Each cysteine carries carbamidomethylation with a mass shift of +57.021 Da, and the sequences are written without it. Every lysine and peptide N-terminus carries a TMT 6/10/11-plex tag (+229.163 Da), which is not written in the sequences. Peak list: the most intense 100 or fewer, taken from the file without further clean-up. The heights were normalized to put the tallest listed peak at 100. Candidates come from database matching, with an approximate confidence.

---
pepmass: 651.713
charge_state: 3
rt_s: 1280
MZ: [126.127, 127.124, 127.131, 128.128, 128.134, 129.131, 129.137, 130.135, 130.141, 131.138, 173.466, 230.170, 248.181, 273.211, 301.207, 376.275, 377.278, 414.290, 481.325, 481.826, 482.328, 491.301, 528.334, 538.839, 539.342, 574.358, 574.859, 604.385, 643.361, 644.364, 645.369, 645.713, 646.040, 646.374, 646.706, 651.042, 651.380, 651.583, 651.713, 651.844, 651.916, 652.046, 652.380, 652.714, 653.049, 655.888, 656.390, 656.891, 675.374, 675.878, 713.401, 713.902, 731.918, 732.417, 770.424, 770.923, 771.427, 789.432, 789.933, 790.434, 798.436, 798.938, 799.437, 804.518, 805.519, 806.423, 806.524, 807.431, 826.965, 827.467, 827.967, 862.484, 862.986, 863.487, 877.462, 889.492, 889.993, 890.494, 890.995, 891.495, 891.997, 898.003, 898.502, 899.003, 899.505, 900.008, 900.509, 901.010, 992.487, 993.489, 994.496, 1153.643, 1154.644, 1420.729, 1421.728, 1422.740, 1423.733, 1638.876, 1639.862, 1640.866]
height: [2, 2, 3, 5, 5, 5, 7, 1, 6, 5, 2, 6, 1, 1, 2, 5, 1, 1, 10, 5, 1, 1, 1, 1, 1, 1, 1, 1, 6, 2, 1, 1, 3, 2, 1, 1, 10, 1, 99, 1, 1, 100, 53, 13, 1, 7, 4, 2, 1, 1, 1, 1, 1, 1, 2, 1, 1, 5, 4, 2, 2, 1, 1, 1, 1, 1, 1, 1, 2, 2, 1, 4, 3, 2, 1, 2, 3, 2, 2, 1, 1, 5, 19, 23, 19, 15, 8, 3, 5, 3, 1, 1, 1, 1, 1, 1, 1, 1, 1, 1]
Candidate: ALNDYADKLDK
Est. probability: 99%
PTMs: only the fixed ones | Chemical formula: C79[13C]12H148N17[15N]3O26 | Monoisotopic mass: 1952.1187 Da | Protein: Iron-sulfur cluster biogenesis chaperone, mitochondrial (CTHT_0033740, G0S5V3) | Residues: 583-593 | Taxon: Chaetomium thermophilum | Precursor neutral mass: 1952.117 Da | Residues the ladder does not order: none
Ion assignments:
mz,ion
652.046,prec(3+) iso1
651.713,prec(3+)
652.380,prec(3+) iso2
652.714,prec(3+) iso3
481.325,y4(2+)
655.888,y7(2+)
129.137,reporter ion
643.361,b4
130.141,reporter ion
230.170,cleaved tag
128.128,reporter ion
376.275,y1
992.487,b7
128.134,reporter ion
789.432,b10(2+)
131.138,reporter ion
129.131,reporter ion
481.826,y4(2+) iso1
656.390,y7(2+) iso1
789.933,b10(2+) iso1
646.040,prec-17(3+)
127.131,reporter ion
993.489,b7 iso1
126.127,reporter ion
127.124,reporter ion
827.467,y10(2+) iso1
826.965,y10(2+)
301.207,b1
644.364,b4 iso1
790.434,b10(2+) iso2
770.424,y9(2+)
646.374,prec-17(3+) iso1
656.891,y7(2+) iso2
646.706,prec-17(3+) iso2
675.374,b8(2+)
604.385,y3
414.290,b2
770.923,y9(2+) iso1
491.301,y2
482.328,y4(2+) iso2
827.967,y10(2+) iso2
877.462,b6
645.713,prec-18(3+)
731.918,b9(2+)
574.358,y6(2+)
713.401,y8(2+)
273.211,a1
538.839,y5(2+)
806.423,b5
994.496,b7 iso2
732.417,b9(2+) iso1
528.334,b3
713.902,y8(2+) iso1
377.278,y1 iso1
675.878,b8(2+) iso1
771.427,y9(2+) iso2
539.342,y5(2+) iso1
807.431,b5 iso1
645.369,b4 iso2
130.135,reporter ion
574.859,y6(2+) iso1

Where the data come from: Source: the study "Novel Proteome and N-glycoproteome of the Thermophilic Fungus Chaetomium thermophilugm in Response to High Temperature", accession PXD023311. Derived from Thermochaetoides thermophila. Conditions of this sample: strain: CGMCC 3.17990; material: mycelium; medium: CCM medium; time: 3 days growth; temperature: 30, 50 and 55 °C mixed in one TMT set; fraction: 2. Digestion protease: trypsin. Instrument: Q Exactive Plus; fragmentation: HCD.